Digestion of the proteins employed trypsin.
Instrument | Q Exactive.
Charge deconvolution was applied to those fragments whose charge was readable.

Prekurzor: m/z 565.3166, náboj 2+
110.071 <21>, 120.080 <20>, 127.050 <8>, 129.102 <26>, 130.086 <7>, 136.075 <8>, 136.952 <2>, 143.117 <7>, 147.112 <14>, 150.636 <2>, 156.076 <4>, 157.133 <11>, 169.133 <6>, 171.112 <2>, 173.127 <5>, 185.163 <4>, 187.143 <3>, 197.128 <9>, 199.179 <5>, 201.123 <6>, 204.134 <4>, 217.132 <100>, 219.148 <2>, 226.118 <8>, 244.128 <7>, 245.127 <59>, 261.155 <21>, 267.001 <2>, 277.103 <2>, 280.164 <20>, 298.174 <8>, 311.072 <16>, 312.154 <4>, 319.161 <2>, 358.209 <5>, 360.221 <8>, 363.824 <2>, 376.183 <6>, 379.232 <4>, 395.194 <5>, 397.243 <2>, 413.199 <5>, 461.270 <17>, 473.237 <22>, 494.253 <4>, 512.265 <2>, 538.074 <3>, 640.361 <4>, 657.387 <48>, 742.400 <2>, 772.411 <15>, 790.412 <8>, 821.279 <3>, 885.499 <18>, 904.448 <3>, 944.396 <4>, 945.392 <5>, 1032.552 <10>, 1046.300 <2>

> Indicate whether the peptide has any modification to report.
None.

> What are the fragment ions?
ion	m/z
y1 +K	147.112
y2 +N	261.155
y3 +V	360.221
y4 +T	461.270
y6 +PV	657.387
y7 +D	772.411
y8 +L	885.499
b2 +PF	245.127
b3 +L	358.209
b4 +D	473.237
y1-H2O	129.102
y1-NH3	130.086
y2-NH3	244.128
y6-NH3	640.361
a2	217.132
internal PV-CO	169.133
internal VT-CO	173.127
internal PV	197.128
internal VT	201.123
internal PVT-H2O	280.164
internal PVT	298.174
internal DPV	312.154
internal FLD	376.183
internal PVTV	397.243
internal DPVT	413.199
imm(F)	120.080

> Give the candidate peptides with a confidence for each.
PFLDPVTVNK, 0.99

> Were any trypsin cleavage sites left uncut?
None present.